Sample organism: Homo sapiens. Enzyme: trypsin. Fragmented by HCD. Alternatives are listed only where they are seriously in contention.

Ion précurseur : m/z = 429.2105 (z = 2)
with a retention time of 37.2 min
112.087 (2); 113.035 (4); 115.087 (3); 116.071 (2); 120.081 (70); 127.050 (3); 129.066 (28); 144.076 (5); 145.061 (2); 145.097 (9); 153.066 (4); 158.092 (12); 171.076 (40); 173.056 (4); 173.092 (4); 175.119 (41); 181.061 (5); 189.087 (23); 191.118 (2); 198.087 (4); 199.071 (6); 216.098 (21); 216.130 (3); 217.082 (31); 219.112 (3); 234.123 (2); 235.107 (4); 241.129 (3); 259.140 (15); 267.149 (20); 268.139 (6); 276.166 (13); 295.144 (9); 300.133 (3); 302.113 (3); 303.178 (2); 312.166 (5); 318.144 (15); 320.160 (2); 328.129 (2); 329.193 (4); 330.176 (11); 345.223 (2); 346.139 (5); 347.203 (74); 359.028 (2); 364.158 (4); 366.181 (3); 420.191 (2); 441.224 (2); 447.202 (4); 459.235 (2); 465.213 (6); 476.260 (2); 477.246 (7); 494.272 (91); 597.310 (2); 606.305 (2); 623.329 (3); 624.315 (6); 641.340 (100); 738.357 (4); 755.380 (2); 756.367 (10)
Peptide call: TN(+0.98)FFATR
Match confidence: 99%
Explained intensity: 75%
Cleavages seen: 6 of 6
Protein match: Carbonyl reductase [NADPH] 3 (CBR3, O75828)
Species: Homo sapiens
Order not shown by the fragments: none
Assigned peaks: 175.119 [y1] | 276.166 [y2] | 347.203 [y3] | 494.272 [y4] | 641.340 [y5] | 756.367 [y6] | 217.082 [b2] | 158.092 [y1-NH3] | 259.140 [y2-NH3] | 329.193 [y3-H2O] | 330.176 [y3-NH3] | 476.260 [y4-H2O] | 477.246 [y4-NH3] | 623.329 [y5-H2O] | 624.315 [y5-NH3] | 312.166 [y5-H2O^2] | 738.357 [y6-H2O] | 199.071 [b2-H2O] | 346.139 [b3-H2O] | 189.087 [a2] | 145.097 [int. AT-CO] | 173.092 [int. AT] | 191.118 [int. FA-CO] | 219.112 [int. FA] | 267.149 [int. FF-CO] | 295.144 [int. FF] | 320.160 [int. FAT] | 366.181 [int. FFA] | 112.087 [imm. R-NH3] | 120.081 [imm. F]